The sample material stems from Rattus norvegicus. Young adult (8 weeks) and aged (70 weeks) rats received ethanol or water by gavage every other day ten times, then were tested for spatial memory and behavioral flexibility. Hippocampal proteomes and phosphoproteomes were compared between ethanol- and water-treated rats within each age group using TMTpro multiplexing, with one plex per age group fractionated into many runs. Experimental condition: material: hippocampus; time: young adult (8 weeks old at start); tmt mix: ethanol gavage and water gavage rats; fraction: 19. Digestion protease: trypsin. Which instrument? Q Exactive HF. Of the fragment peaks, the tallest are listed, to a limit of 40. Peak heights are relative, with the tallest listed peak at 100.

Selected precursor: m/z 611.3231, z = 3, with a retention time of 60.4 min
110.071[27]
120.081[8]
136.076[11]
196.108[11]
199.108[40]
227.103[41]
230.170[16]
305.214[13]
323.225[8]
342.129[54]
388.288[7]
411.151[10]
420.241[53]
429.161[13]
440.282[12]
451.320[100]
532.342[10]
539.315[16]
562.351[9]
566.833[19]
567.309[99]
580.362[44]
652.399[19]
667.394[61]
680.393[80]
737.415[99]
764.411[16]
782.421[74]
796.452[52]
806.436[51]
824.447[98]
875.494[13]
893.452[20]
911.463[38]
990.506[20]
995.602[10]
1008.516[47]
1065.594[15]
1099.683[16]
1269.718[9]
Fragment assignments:
mz,ion
451.320,y1
580.362,y2
667.394,y3
782.421,y4
911.463,y5
1008.516,y6
420.241,b1
567.309,b2
680.393,b3
737.415,b4
824.447,b5
562.351,y2-H2O
764.411,y4-H2O
893.452,y5-H2O
990.506,y6-H2O
806.436,b5-H2O
539.315,a2
652.399,a3
796.452,a5
199.108,int. PE-CO
227.103,int. PE
342.129,int. PED
429.161,int. SPED
120.081,immonium F
305.214,tag ion
Top candidate: [+304.2071]-DFLGSPEDSEK[+304.2071], 0.99
Chemical formula: C68[13C]14H128N14[15N]4O28 | Monoisotopic mass: 1830.9497 Da | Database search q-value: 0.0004 | Species: Rattus norvegicus | Residues whose order the peaks leave open: none